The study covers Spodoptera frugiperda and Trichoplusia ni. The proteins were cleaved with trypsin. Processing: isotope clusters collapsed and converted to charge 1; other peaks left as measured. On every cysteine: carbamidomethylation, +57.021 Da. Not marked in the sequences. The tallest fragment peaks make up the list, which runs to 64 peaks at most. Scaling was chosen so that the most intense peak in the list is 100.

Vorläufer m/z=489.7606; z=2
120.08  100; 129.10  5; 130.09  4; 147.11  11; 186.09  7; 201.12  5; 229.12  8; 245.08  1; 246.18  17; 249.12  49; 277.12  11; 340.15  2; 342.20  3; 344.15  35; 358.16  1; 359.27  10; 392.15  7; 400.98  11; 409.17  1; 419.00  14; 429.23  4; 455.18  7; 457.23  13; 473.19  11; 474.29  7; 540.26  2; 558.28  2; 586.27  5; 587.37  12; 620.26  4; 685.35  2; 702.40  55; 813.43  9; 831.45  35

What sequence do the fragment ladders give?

The precursor ion (m/z 489.7606, charge 2+) has a neutral mass of 977.507 Da.

y series read C-terminus first; origin at water plus a proton (19.018):
y1 147.11: +128.09 = K
y2 246.18: +99.07 = V
y3 359.27: +113.09 = L/I
y4 474.29: +115.02 = D
y5 587.37: +113.08 = L/I
y6 702.40: +115.03 = D
y7 831.45: +129.05 = E
End of the y ladder to MH+: 147.06 = F

The b ladder begins at 1.007 (a proton) and is read from the N-terminus:
b2 277.12: +276.11 = a gap that may be E + F (this step gives no order)
b3 392.15: +115.03 = D
b5 620.26: +228.11 = a gap that may be D + L/I, or E + V, or M + P (this step gives no order)
The last b ion falls 340.24 short of MH+ minus water, which corresponds to residues not identified by this step

Assigned peptide FEDLDIVK, theoretical mass 977.507 Da. The mass differences alone cannot distinguish L from I.

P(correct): 99%
Ion assignments: {"147.11": "y1 +K", "246.18": "y2 +V", "359.27": "y3 +I", "474.29": "y4 +D", "587.37": "y5 +L", "702.40": "y6 +D", "831.45": "y7 +E", "277.12": "b2 +FE", "392.15": "b3 +D", "620.26": "b5 +LD", "129.10": "y1-H2O", "130.09": "y1-NH3", "813.43": "y7-H2O", "249.12": "a2", "201.12": "internal-DL-CO", "229.12": "internal-DL", "245.08": "internal-ED", "340.15": "internal-EDL-H2O", "342.20": "internal-LDI", "344.15": "internal-DLD", "358.16": "internal-EDL", "457.23": "internal-DLDI", "473.19": "internal-EDLD", "120.08": "immonium F"}